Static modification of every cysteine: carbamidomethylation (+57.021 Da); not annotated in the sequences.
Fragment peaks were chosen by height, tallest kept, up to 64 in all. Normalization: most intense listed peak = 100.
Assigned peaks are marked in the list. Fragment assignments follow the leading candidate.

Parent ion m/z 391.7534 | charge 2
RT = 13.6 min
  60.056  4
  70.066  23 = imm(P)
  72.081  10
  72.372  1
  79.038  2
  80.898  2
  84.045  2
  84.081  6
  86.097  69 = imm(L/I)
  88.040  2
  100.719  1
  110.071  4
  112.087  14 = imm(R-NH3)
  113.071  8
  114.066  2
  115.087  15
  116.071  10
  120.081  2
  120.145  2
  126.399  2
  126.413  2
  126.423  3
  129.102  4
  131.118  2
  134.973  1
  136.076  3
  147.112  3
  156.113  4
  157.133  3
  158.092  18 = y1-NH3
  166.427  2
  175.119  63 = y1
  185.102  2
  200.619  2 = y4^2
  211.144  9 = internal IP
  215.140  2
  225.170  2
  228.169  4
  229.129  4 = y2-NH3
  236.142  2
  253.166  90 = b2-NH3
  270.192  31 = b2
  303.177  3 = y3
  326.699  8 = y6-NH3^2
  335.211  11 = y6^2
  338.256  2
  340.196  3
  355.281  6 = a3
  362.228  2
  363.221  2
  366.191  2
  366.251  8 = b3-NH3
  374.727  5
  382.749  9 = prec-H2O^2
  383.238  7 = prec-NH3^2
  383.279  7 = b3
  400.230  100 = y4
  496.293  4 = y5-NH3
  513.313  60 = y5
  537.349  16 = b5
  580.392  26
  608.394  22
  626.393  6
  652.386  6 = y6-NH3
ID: LRIPGAR (prob. 0.99)
PTMs: none
Calculated monoisotopic mass: 781.4923 Da
Cleavages seen: 6 of 6
Taxon: Sordaria macrospora
Measured neutral mass: 781.492 Da

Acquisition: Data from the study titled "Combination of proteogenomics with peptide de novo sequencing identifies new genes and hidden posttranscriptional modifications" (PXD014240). Sample organism: Sordaria macrospora. Experimental condition: strain: R19027 (wild type); genotype: wild type; genome: PRJNA391581; material: mycelium; time: 7 days; medium: BMM liquid medium; method: trypsin digestion, pH 8. The sample was digested using trypsin.